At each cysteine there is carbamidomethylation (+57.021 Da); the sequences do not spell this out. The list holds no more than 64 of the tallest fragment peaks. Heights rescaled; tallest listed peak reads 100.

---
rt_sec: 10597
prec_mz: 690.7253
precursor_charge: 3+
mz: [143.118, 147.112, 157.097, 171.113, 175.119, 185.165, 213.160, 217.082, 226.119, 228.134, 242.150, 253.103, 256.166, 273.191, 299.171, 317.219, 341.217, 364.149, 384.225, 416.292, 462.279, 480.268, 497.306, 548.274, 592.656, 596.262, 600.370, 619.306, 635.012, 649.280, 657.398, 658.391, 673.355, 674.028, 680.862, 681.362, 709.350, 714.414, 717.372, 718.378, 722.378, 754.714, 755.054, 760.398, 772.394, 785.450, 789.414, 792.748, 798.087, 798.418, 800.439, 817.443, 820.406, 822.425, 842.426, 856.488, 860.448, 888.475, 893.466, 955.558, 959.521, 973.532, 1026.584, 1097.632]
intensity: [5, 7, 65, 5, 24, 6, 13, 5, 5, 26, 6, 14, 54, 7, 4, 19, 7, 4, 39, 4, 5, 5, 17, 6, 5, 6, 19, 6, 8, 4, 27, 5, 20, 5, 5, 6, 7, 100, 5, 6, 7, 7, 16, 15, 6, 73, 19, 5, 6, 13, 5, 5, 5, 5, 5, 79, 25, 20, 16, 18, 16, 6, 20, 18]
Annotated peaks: 147.11: y1; 317.22: y3; 416.29: y4; 600.37: y6; 657.40: y7; 714.41: y8; 785.45: y9; 856.49: y10; 955.56: y11; 1026.58: y12; 1097.63: y13; 157.10: b1; 256.17: b2; 384.23: b3; 497.31: b4; 789.41: b6; 860.45: b7; 973.53: b8; 772.39: b6-NH3; 143.12: int(AV-CO); 171.11: int(AV); 228.13: int(VQ); 242.15: int(QI); 299.17: int(VAAG); 341.22: int(VQI); 364.15: int(EYA)
Candidate: [Carbamyl]-LVQIEYALAAVAAGGPSVGIK
Est. probability: 90%
Not ruled out: -
Mods: carbamylation on the N-terminus | Calculated monoisotopic mass: 2069.1521 Da | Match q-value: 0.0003 | Protein match: Proteasome subunit alpha type (NEMVEDRAFT_v1g165493, A7S263) | Species: Nematostella vectensis | Measured neutral mass: 2069.154 Da

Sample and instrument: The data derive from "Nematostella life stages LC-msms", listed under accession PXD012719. Species: Nematostella vectensis. Digestion: trypsin. Instrument: Q Exactive (fragmentation by HCD).